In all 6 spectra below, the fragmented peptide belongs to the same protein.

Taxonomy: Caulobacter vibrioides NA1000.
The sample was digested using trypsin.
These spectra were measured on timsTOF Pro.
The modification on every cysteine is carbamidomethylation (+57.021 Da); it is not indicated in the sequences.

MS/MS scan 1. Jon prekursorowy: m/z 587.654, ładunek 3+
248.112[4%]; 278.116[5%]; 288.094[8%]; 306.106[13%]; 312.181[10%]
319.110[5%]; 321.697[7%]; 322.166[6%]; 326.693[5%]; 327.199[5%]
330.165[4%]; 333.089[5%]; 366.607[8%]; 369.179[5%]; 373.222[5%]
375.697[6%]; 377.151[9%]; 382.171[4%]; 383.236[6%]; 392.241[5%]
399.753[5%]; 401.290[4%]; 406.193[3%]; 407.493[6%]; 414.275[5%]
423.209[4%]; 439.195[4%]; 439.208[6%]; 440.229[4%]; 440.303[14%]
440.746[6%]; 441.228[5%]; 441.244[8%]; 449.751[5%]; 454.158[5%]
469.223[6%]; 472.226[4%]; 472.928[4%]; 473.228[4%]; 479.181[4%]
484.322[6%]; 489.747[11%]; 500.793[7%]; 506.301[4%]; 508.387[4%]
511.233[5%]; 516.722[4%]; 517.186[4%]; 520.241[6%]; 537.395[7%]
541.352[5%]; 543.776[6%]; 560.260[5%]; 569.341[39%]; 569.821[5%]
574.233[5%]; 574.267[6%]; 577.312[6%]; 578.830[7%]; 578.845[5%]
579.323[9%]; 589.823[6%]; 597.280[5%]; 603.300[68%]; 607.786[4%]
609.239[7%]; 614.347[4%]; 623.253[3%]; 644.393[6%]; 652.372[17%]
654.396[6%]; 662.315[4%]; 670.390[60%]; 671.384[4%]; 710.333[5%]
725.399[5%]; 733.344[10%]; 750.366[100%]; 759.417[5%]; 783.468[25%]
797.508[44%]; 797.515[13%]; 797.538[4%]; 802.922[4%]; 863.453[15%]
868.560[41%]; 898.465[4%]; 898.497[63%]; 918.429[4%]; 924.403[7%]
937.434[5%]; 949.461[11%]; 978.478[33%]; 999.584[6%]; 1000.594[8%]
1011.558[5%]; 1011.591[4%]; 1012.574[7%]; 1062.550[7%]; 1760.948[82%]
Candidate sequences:
1) RLGIETIDLFYQHR: 0.99
Marked peaks:
| m/z | ion |
|---|---|
| 312.181 | y2 |
| 326.693 | b6-H2O^2 |
| 330.165 | int(TID) |
| 383.236 | b7-H2O^2 |
| 392.241 | b7^2 |
| 423.209 | y3-NH3 |
| 439.195 | int(FYQ) |
| 440.229 | y3 |
| 440.303 | b4 |
| 440.746 | b8-H2O^2 |
| 441.244 | b8-NH3^2 |
| 449.751 | b8^2 |
| 489.747 | y7^2 |
| 506.301 | b9^2 |
| 569.341 | b5 |
| 603.300 | y4 |
| 652.372 | b6-H2O |
| 670.390 | b6 |
| 725.399 | b12^2 |
| 733.344 | y5-NH3 |
| 750.366 | y5 |
| 783.468 | b7 |
| 802.922 | y13^2 |
| 863.453 | y6 |
| 898.497 | b8 |
| 978.478 | y7 |
| 1011.591 | b9 |
| 1760.948 | parent |

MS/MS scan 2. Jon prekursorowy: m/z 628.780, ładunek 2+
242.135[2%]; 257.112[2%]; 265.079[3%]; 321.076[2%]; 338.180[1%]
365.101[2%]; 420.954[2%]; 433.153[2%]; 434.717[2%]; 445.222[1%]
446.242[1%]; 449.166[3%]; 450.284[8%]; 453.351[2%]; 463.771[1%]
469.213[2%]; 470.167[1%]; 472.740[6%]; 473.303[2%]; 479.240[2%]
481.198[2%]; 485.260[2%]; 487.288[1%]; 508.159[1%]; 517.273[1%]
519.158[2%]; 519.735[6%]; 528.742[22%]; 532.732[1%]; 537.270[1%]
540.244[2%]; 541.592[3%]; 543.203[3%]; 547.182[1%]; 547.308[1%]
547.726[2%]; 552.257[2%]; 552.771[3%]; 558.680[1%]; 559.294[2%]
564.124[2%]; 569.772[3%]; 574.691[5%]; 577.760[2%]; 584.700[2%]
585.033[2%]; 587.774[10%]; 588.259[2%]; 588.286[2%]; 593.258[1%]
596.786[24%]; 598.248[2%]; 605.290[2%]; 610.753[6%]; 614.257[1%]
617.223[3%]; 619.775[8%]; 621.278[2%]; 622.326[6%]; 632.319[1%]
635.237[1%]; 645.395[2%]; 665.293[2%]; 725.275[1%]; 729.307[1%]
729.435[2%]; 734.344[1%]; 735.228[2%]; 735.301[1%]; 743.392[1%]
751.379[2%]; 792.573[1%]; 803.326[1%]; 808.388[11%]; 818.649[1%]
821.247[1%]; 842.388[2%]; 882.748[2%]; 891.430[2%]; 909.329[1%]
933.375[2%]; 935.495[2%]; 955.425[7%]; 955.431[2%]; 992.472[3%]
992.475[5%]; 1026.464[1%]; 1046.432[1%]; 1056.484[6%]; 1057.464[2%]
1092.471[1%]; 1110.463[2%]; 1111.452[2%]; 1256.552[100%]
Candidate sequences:
1) AETM(+15.99)GEGDFRK: 0.99
Marked peaks:
| m/z | ion |
|---|---|
| 449.166 | b4 |
| 450.284 | y3 |
| 469.213 | y8-H2O^2 |
| 519.735 | y9-H2O^2 |
| 528.742 | y9^2 |
| 547.308 | y4-H2O |
| 593.258 | y10^2 |
| 596.786 | parent-CH4SO^2 |
| 617.223 | b6-H2O |
| 619.775 | parent-H2O^2 |
| 622.326 | y5 |
| 635.237 | b6 |
| 734.344 | y6-NH3 |
| 751.379 | y6 |
| 808.388 | y7 |
| 891.430 | y8-CH4SO |
| 955.431 | y8 |
| 992.475 | y9-CH4SO |
| 1056.484 | y9 |
| 1110.463 | b10 |
| 1256.552 | parent |

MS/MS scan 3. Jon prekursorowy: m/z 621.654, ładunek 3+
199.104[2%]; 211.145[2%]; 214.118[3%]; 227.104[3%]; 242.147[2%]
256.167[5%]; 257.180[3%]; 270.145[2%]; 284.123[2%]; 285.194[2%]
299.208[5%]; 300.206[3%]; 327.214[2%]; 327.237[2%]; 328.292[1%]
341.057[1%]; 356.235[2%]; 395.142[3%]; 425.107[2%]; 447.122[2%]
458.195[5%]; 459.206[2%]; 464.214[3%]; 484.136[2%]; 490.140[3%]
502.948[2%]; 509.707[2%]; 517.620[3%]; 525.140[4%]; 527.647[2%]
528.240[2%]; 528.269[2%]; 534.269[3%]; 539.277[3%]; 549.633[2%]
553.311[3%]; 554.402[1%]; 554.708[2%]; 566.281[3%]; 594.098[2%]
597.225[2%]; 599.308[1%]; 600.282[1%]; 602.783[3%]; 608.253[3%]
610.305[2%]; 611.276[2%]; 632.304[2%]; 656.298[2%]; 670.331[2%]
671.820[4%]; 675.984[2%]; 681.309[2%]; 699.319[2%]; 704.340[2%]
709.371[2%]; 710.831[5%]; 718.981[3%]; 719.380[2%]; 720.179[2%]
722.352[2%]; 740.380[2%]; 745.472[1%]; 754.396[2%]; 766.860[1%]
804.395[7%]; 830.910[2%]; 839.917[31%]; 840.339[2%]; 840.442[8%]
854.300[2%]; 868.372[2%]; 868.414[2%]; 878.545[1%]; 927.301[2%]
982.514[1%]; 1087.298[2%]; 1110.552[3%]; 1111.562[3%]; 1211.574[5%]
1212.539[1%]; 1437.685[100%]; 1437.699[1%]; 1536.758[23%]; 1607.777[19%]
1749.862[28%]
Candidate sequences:
1) IAAAVPETEIEGERYSK: 0.99
Marked peaks:
| m/z | ion |
|---|---|
| 214.118 | int(AAA) |
| 227.104 | int(PE) |
| 256.167 | b3 |
| 553.311 | y4 |
| 699.319 | int(PETEIE) |
| 710.831 | y12-NH3^2 |
| 722.352 | y6-NH3 |
| 804.395 | y14^2 |
| 830.910 | y15-H2O^2 |
| 839.917 | y15^2 |
| 868.414 | y7 |
| 1110.552 | y9 |
| 1111.562 | y9 iso1 |
| 1211.574 | y10 |
| 1437.685 | y12 |
| 1536.758 | y13 |
| 1607.777 | y14 |
| 1749.862 | y16 |

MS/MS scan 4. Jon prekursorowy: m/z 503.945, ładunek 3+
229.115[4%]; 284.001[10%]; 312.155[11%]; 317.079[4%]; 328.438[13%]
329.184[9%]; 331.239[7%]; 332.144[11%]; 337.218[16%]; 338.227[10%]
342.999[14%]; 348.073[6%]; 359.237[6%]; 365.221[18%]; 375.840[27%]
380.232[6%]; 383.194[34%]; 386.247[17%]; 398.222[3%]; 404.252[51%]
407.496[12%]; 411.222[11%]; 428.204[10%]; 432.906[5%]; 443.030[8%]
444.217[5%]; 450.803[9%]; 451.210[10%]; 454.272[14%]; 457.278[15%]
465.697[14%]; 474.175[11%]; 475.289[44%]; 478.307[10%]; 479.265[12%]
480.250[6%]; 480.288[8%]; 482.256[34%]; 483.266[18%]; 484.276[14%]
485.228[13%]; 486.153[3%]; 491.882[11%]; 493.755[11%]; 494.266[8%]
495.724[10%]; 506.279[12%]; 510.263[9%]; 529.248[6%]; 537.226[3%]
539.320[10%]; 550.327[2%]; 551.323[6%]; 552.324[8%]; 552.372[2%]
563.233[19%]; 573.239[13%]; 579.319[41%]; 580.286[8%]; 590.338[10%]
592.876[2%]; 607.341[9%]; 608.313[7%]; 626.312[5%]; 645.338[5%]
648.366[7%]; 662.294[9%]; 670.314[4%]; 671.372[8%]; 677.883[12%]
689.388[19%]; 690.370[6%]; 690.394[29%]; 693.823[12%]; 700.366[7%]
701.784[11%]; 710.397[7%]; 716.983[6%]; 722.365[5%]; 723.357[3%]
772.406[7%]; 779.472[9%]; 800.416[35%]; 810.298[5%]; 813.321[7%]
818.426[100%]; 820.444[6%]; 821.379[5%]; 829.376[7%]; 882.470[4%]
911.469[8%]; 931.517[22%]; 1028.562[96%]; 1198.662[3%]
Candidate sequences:
1) VDPAVPIEDVAGTVK: 0.99
Marked peaks:
| m/z | ion |
|---|---|
| 312.155 | b3 |
| 329.184 | int(VAGT) |
| 365.221 | int(PAVP) |
| 383.194 | b4 |
| 386.247 | y4-H2O |
| 404.252 | y4 |
| 457.278 | y5-H2O |
| 475.289 | y5 |
| 478.307 | int(PAVPI) |
| 482.256 | b5 |
| 506.279 | y10-NH3^2 |
| 551.323 | a6 |
| 579.319 | b6 |
| 648.366 | y13^2 |
| 671.372 | y7-H2O |
| 689.388 | y7 |
| 800.416 | y8-H2O |
| 818.426 | y8 |
| 931.517 | y9 |
| 1028.562 | y10 |
| 1198.662 | y12 |

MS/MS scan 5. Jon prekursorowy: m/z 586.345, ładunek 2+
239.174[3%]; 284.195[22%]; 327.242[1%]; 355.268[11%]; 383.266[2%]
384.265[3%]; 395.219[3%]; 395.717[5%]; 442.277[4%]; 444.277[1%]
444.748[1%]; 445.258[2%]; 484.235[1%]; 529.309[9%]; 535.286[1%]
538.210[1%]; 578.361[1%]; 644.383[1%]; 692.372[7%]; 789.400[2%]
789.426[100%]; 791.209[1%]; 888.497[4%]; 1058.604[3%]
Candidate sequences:
1) IGLVPYSPLGR: 0.99
Marked peaks:
| m/z | ion |
|---|---|
| 284.195 | b3 |
| 355.268 | a4 |
| 383.266 | b4 |
| 395.219 | y7^2 |
| 442.277 | y4 |
| 444.748 | y8^2 |
| 529.309 | y5 |
| 692.372 | y6 |
| 789.426 | y7 |
| 888.497 | y8 |
| 1058.604 | y10 |

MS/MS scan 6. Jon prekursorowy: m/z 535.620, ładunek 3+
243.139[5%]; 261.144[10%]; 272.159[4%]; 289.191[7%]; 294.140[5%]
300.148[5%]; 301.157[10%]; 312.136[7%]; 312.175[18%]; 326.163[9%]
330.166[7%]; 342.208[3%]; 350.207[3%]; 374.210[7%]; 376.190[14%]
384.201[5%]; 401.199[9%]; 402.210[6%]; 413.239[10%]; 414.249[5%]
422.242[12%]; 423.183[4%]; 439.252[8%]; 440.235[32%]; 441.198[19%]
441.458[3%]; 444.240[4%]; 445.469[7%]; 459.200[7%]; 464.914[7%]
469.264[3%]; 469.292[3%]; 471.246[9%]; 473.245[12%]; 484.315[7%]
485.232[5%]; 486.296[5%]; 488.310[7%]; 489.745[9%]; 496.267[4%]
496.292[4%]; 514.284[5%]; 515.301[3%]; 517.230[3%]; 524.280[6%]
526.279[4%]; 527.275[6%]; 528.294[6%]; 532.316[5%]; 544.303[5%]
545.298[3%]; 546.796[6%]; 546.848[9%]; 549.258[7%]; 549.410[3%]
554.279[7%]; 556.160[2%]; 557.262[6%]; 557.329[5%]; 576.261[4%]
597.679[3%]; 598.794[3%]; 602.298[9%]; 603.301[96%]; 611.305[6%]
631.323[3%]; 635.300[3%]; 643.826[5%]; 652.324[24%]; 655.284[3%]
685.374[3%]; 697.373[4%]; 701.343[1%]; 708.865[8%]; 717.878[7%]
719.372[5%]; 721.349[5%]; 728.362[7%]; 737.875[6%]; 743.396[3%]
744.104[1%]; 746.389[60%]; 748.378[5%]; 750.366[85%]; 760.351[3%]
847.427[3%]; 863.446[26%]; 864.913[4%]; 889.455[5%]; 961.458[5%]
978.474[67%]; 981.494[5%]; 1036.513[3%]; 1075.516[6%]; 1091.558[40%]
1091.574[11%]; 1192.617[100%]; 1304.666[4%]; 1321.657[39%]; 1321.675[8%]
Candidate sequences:
1) LGIETIDLFYQHR: 0.99
Marked peaks:
| m/z | ion |
|---|---|
| 312.175 | y2 |
| 330.166 | int(TID) |
| 401.199 | int(GIET) |
| 413.239 | b4 |
| 440.235 | y3 |
| 489.745 | y7^2 |
| 496.267 | b5-H2O |
| 514.284 | b5 |
| 603.301 | y4 |
| 652.324 | y10-H2O^2 |
| 708.865 | y11-H2O^2 |
| 717.878 | y11^2 |
| 737.875 | y12-NH3^2 |
| 746.389 | y12^2 |
| 750.366 | y5 |
| 863.446 | y6 |
| 961.458 | y7-NH3 |
| 978.474 | y7 |
| 1091.558 | y8 |
| 1192.617 | y9 |
| 1321.657 | y10 |

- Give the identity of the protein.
  Aldo/keto reductase family protein (CCNA_03097, A0A0H3CCD3).

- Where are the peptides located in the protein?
  RLGIETIDLFYQHR (118-131), LGIETIDLFYQHR (119-131), VDPAVPIEDVAGTVK (132-146), IGLVPYSPLGR (203-213), AETMGEGDFRK (222-232), IAAAVPETEIEGERYSK (309-325).

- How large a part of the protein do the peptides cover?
  Covered residues: 68/333 (20%).